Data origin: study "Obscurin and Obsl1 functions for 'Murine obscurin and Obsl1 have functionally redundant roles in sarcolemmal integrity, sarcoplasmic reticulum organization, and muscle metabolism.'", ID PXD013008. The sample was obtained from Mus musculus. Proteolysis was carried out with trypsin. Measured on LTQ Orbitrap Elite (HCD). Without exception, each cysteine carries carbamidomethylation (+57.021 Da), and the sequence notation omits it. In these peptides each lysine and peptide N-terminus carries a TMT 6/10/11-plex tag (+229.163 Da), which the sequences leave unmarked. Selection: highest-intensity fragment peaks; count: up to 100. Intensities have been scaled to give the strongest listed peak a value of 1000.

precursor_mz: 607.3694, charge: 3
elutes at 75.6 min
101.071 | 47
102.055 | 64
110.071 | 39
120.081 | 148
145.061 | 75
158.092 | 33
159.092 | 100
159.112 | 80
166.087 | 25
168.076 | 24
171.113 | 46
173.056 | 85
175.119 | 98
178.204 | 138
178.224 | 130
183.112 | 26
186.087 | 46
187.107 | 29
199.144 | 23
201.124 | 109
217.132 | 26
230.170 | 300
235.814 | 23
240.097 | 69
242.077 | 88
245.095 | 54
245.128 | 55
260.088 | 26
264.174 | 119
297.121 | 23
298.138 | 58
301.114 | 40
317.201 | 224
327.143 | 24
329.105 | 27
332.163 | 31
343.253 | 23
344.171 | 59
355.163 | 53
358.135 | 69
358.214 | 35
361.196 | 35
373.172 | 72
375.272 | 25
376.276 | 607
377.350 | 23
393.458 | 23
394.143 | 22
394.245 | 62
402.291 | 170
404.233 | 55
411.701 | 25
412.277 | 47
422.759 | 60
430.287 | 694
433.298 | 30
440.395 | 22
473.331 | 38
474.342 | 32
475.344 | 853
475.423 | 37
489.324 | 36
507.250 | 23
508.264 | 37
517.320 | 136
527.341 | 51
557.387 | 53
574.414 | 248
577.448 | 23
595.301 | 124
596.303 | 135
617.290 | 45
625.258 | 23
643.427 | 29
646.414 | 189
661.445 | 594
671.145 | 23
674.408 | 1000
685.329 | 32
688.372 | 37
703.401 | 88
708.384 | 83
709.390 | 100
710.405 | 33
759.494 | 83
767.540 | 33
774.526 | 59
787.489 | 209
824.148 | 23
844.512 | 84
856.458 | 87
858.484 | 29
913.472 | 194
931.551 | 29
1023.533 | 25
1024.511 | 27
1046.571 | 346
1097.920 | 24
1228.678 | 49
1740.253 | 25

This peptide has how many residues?
It contains 13 residues.

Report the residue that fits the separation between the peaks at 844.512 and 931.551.
The match is serine (S): gap 87.039, residue mass 87.032.

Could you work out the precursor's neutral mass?
From (m/z − 1.00728) × 3 we get 1819.086 Da.

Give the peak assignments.
Imm-F (120.081), internal GS (145.061), internal SV-CO (159.112), internal LG (171.113), internal IS-H2O (183.112), internal SV (187.107), internal VV (199.144), internal IS (201.124), internal PF-CO (217.132), whole tag (230.170), internal GSD-H2O (242.077), internal PF (245.128), internal GSD (260.088), b1 (317.201), internal IPF (358.214), internal LGSD (373.172), y1 (376.276), a2 (402.291), b2-H2O (412.277), b2 (430.287), y2 (475.344), b3 (527.341), y3-NH3 (557.387), y3 (574.414), internal PFLGSD (617.290), y4-H2O (643.427), a4 (646.414), y4 (661.445), b4 (674.408), a5 (759.494), y5 (774.526), b5 (787.489), b6 (844.512), b7 (931.551), b8 (1046.571), b10-H2O (1228.678)

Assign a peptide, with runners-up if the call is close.
1. SIPFLGSDISVVK [99%]